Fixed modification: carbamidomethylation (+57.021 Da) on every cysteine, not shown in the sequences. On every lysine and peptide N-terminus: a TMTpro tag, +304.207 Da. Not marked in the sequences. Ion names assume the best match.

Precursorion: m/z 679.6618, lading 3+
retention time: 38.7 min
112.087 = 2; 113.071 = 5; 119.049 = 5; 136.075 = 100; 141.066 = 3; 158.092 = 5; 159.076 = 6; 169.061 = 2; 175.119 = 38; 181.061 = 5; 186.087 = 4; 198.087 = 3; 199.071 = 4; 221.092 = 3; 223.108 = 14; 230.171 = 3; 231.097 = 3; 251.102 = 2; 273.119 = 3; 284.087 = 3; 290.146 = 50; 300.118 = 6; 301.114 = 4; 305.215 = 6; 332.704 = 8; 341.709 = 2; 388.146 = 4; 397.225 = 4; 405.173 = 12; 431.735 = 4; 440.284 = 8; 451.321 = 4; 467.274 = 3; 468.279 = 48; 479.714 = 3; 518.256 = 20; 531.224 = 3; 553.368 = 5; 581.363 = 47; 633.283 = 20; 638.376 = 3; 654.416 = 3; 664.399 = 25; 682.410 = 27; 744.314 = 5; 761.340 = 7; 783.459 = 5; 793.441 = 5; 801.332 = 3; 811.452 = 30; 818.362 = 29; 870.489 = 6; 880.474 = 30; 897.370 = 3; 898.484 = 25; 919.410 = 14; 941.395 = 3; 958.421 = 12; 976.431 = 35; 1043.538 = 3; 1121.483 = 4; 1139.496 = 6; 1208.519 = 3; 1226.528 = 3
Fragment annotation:
  175.119 y1 +R
  290.146 y2 +D
  405.173 y3 +D
  518.256 y4 +I
  633.283 y5 +D
  761.340 y6 +Q
  818.362 y7 +G
  919.410 y8 +T
  976.431 y9 +G
  1139.496 y10 +Y
  1226.528 y11 +S
  468.279 b1 +Y
  581.363 b2 +L
  682.410 b3 +T
  811.452 b4 +E
  898.484 b5 +S
  158.092 y1-NH3
  273.119 y2-NH3
  388.146 y3-NH3
  744.314 y6-NH3
  801.332 y7-NH3
  958.421 y9-H2O
  479.714 y9-H2O^2
  1121.483 y10-H2O
  1208.519 y11-H2O
  664.399 b3-H2O
  793.441 b4-H2O
  880.474 b5-H2O
  1043.538 b6-H2O
  440.284 a1
  553.368 a2
  654.416 a3
  783.459 a4
  870.489 a5
  141.066 GT-H2O internal
  159.076 GT internal
  186.087 GQ internal
  221.092 YG internal
  223.108 SY-CO internal
  231.097 TE internal
  251.102 SY internal
  301.114 GQD internal
  112.087 imm. R-NH3
  136.075 imm. Y
  305.215 tag ion
Sequences that fit:
1. YLTESYGTGQDIDDR, 0.99
Modifications: only the fixed ones
Calculated mass: 2035.9659 Da
Precursor error: -1.2 ppm
Bond coverage: 14 of 14
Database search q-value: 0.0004
Source protein: Unconventional myosin-VI (MYO6, Q9UM54)
Protein positions: 167-181
Neutral mass: 2035.964 Da

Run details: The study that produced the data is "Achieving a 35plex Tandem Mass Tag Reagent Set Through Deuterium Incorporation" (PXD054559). The sample under study is from Homo sapiens. Conditions of this sample: material: cells. Enzymatic digestion was performed using trypsin. Fragmentation mode: HCD.